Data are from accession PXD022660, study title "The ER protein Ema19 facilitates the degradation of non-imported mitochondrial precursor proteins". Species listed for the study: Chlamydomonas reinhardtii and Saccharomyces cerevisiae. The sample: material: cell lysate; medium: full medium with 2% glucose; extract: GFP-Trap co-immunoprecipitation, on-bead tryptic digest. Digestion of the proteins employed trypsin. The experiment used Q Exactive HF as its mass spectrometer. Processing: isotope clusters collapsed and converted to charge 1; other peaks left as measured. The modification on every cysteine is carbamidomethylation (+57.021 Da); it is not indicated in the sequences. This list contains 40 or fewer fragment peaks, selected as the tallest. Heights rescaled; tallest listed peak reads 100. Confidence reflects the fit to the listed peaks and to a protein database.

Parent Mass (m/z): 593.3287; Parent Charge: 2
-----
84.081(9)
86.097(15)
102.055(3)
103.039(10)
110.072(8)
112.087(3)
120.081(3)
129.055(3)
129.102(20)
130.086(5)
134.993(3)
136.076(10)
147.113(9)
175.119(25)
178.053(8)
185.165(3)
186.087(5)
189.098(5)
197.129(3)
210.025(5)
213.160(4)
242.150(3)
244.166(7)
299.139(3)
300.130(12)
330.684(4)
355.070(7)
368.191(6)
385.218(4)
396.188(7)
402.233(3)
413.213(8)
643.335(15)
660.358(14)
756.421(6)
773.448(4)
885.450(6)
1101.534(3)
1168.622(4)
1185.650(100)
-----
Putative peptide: GGGQIIPTMRR [highly likely, 90%]
PTMs: none
Theoretical neutral mass: 1184.6448 Da
Error: -1.7 ppm
Share of listed intensity explained: 58%
Bond coverage: 4 of 10
Protein match: Elongation factor 2 (EFT1, P32324)
Residues: 701-711
Ions assigned:
-----
84.081(9) = unknown
86.097(15) = Imm-L/I
102.055(3) = unknown
103.039(10) = unknown
110.072(8) = unknown
112.087(3) = Imm-R-NH3
120.081(3) = unknown
129.055(3) = unknown
129.102(20) = unknown
130.086(5) = unknown
134.993(3) = unknown
136.076(10) = unknown
147.113(9) = unknown
175.119(25) = y1
178.053(8) = unknown
185.165(3) = unknown
186.087(5) = unknown
189.098(5) = unknown
197.129(3) = unknown
210.025(5) = unknown
213.160(4) = unknown
242.150(3) = unknown
244.166(7) = unknown
299.139(3) = unknown
300.130(12) = b4
330.684(4) = y5++
355.070(7) = unknown
368.191(6) = unknown
385.218(4) = a5
396.188(7) = b5-NH3
402.233(3) = unknown
413.213(8) = b5
643.335(15) = y5-NH3
660.358(14) = y5
756.421(6) = y6-NH3
773.448(4) = y6
885.450(6) = unknown
1101.534(3) = unknown
1168.622(4) = unknown
1185.650(100) = parent
-----